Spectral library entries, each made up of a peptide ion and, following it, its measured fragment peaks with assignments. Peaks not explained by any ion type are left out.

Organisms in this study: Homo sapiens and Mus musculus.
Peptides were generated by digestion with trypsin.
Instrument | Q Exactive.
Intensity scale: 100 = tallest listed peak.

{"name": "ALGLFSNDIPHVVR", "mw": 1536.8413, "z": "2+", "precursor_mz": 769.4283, "MZ": [110.071, 120.081, 157.133, 175.119, 185.128, 242.150, 274.187, 327.238, 355.235, 510.317, 607.367, 720.452, 835.479, 949.522, 1036.553, 1183.622, 1353.734], "relInt": [20, 47, 32, 33, 25, 83, 17, 29, 14, 9, 100, 34, 10, 18, 63, 52, 12], "ion": ["imm(H)", "imm(F)", "a2", "y1", "b2", "b3", "y2", "a4", "b4", "y4", "y5", "y6", "y7", "y8", "y9", "y10", "y12"]}
Estimated confidence: 0.99

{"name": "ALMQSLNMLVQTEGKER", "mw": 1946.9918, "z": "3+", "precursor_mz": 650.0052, "MZ": [157.134, 173.129, 175.119, 185.129, 201.123, 228.134, 260.107, 315.166, 359.174, 489.278, 618.325, 652.835, 709.378, 719.369, 752.893, 807.915, 808.413, 816.923, 847.427, 882.446, 946.496, 1059.580, 1190.619, 1304.663], "relInt": [100, 13, 22, 58, 12, 11, 29, 12, 12, 18, 11, 15, 11, 33, 40, 12, 31, 19, 53, 20, 58, 32, 12, 17], "ion": ["a2", "int. SL-CO", "y1", "b2", "int. SL", "int. LN", "int. MQ", "int. SLN", "int. LNM", "y4", "y5", "y11++", "y12++", "y6", "y13++", "y14-H2O++", "y14-NH3++", "y14++", "y7", "y15++", "y8", "y9", "y10", "y11"]}
Estimated confidence: 0.99

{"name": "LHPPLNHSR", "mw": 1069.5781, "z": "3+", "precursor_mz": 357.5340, "MZ": [86.097, 110.072, 112.087, 175.119, 223.156, 251.150, 262.151, 319.839, 362.199, 402.214, 410.725, 513.253, 626.337, 723.391], "relInt": [100, 97, 8, 26, 41, 87, 8, 10, 55, 11, 85, 17, 10, 45], "ion": ["imm(L/I)", "imm(H)", "imm(R-NH3)", "y1", "a2", "b2", "y2", "y8+++", "y6++", "y7-NH3++", "y7++", "y4", "y5", "y6"]}
Estimated confidence: 0.99

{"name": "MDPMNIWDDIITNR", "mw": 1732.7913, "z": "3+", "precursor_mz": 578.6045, "MZ": [159.091, 175.119, 200.139, 201.105, 219.080, 228.134, 229.100, 247.074, 272.135, 289.161, 302.113, 343.142, 373.182, 390.209, 417.139, 456.226, 458.170, 503.293, 589.210, 616.377, 685.269, 702.294, 731.404, 846.431, 1032.513], "relInt": [88, 17, 7, 9, 8, 6, 11, 13, 8, 8, 7, 43, 8, 60, 9, 22, 5, 100, 21, 26, 6, 35, 35, 54, 17], "ion": ["imm(W)", "y1", "int. NI-CO", "int. PM-CO", "a2", "int. NI", "int. PM", "b2", "y2-NH3", "y2", "int. WD", "int. PMN", "y3-NH3", "y3", "int. WDD", "int. PMNI", "int. DPMN", "y4", "b5", "y5", "b6-NH3", "b6", "y6", "y7", "y8"]}
Estimated confidence: 0.99

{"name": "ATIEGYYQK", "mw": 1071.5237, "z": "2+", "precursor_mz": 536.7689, "MZ": [84.045, 84.081, 86.097, 101.071, 102.055, 129.102, 130.086, 136.075, 145.097, 147.113, 155.081, 173.092, 187.144, 197.129, 215.139, 243.133, 258.144, 268.165, 275.174, 658.318, 787.360, 900.443], "relInt": [13, 31, 100, 12, 9, 43, 12, 18, 13, 26, 5, 13, 9, 5, 12, 8, 8, 8, 5, 15, 15, 6], "ion": ["imm(E-H2O)", "imm(K-NH3)", "imm(L/I)", "imm(Q)", "imm(E)", "y1-H2O", "y1-NH3", "imm(Y)", "a2", "y1", "b2-H2O", "b2", "int. TI-CO", "int. TI-H2O", "int. TI", "int. IE", "y2-NH3", "b3-H2O", "y2", "y5", "y6", "y7"]}
Estimated confidence: 0.99